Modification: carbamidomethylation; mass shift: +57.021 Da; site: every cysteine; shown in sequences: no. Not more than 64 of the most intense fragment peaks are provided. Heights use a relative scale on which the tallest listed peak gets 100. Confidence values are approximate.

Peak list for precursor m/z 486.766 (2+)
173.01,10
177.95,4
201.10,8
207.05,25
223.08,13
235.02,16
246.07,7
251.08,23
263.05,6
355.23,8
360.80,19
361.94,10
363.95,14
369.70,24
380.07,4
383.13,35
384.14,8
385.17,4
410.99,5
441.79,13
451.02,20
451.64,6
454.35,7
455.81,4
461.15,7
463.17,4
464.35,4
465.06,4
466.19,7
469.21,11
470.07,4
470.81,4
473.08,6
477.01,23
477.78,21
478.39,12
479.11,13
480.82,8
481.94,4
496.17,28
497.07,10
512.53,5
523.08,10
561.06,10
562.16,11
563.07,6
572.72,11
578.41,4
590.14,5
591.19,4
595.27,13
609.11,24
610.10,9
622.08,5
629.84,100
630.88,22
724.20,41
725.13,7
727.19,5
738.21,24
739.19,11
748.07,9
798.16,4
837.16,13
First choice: AYELIHAR
Certainty: confident, 99%
PTMs: none; Elemental formula: C44H69N13O12; Theoretical neutral mass: 971.5189 Da; Explained intensity: 36%; Observed mass: 971.517 Da; Order taken from the database: A1-Y2
Peak assignments:
a2: 207.05
b2: 235.02
y2: 246.07
b3: 363.95
y6++: 369.70
y3: 383.13
y3 M+1: 384.14
b4: 477.01
y4-NH3: 479.11
y4: 496.17
y4 M+1: 497.07
a5: 562.16
b5: 590.14
y5: 609.11
y5 M+1: 610.10
b6: 727.19
y6: 738.21
y6 M+1: 739.19
b7: 798.16

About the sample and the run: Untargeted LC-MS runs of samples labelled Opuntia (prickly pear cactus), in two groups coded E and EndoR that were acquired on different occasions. The digesting enzyme was trypsin. MS/MS fragmentation: CID. The fragment scans are low resolution (about ±0.5 m/z).